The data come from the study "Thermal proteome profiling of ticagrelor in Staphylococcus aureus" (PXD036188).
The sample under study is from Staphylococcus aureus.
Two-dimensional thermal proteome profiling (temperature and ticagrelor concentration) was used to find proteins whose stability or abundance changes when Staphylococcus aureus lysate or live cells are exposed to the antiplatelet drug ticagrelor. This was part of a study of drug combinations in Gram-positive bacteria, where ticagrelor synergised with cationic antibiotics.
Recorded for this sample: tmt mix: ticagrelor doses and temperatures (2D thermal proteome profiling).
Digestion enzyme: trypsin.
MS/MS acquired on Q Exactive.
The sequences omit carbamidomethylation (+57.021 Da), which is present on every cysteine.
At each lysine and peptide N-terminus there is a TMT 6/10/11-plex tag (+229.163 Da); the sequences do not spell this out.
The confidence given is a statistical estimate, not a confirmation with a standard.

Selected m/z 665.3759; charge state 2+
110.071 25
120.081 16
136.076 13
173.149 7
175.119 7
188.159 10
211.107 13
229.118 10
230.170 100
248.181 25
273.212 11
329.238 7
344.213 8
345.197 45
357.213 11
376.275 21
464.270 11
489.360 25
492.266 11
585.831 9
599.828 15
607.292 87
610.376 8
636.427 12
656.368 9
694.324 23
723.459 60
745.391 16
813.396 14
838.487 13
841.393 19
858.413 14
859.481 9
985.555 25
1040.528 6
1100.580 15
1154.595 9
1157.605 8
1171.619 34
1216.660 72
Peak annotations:
imm(F) 120.081
cleaved tag 230.170
b1 345.197
a2 464.270
y2 489.360
b2 492.266
b6++ 599.828
b3 607.292
y3 636.427
precursor-H2O++ 656.368
b4 694.324
y4 723.459
a5 813.396
y5 838.487
b5 841.393
y6 985.555
First choice: DFDSFKI
Est. probability: 99%
Chemical formula: C57[13C]8H98N10[15N]2O17; Theoretical neutral mass: 1328.7382 Da; Intensity explained: 57%; Bond coverage: 6 of 6; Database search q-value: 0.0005; Protein match: Ribonuclease Z (rnz, A0A6A8FCF2); Location: 300-306; Order taken from the database: none